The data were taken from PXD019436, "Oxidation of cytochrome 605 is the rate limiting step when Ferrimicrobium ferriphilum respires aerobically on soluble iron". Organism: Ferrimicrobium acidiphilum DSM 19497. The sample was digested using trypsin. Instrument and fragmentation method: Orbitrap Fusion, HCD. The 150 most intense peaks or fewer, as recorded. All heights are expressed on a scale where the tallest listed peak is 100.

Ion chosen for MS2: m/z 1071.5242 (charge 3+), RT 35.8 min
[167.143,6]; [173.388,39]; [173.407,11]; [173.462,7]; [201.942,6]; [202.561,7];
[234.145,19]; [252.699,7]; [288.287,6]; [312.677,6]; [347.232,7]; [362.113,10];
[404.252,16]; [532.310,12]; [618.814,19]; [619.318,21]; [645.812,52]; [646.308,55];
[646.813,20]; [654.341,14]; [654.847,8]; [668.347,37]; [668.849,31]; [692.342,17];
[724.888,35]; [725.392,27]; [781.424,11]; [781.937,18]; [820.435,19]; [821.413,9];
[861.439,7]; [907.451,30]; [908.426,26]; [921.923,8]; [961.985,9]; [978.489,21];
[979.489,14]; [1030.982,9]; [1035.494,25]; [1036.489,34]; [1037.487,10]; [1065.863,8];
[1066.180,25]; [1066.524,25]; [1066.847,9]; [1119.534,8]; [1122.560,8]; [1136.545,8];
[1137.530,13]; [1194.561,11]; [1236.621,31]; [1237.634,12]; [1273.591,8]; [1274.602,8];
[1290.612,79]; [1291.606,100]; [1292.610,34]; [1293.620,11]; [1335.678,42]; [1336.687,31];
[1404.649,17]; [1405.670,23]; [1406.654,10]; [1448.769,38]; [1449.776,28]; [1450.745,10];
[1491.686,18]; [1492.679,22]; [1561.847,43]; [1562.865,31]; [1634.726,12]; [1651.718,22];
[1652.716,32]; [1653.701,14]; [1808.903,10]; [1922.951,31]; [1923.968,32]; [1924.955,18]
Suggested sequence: ALLAAHGWSAGSGGVLIC[Carbamidomethyl]SNPGTGASQC[Carbamidomethyl]GAGISK, fairly confident, 90%
Modifications: carbamidomethylation on C18 and carbamidomethylation on C28 | Chemical formula: C135H218N42O45S2 | Error: +0.2 ppm | Bond coverage: 16 of 33 | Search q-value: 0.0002 | Protein's organism: Ferrimicrobium acidiphilum | Measured neutral mass: 3211.551 Da | Stretches of unproven order: A1-W8, S9-S12, P21-G22, G24-Q27, G29-A30, S33-K34
Peak labels: 234.145 [y2], 347.232 [y3], 362.113 [C[Carbamidomethyl]SN internal], 404.252 [y4], 532.310 [y6], 618.814 [b14++], 619.318 [b14++ iso1], 645.812 [y14++], 646.308 [y14++ iso1], 646.813 [y14++ iso2], 668.347 [b15++], 668.849 [b15++ iso1], 692.342 [y7], 724.888 [b16++], 725.392 [b16++ iso1], 781.424 [b17++], 820.435 [b8], 861.439 [b18++], 961.985 [b20++], 1035.494 [y11], 1065.863 [parent-NH3+++], 1122.560 [b12], 1136.545 [y12], 1236.621 [b14], 1237.634 [b14 iso1], 1273.591 [y14-NH3], 1274.602 [y14-NH3 iso1], 1290.612 [y14], 1291.606 [y14 iso1], 1292.610 [y14 iso2], 1293.620 [y14 iso3], 1335.678 [b15], 1336.687 [b15 iso1], 1404.649 [y15], 1448.769 [b16], 1449.776 [b16 iso1], 1491.686 [y16], 1492.679 [y16 iso1], 1561.847 [b17], 1651.718 [y17], 1652.716 [y17 iso1], 1808.903 [b19], 1922.951 [b20], 1923.968 [b20 iso1], 1924.955 [b20 iso2]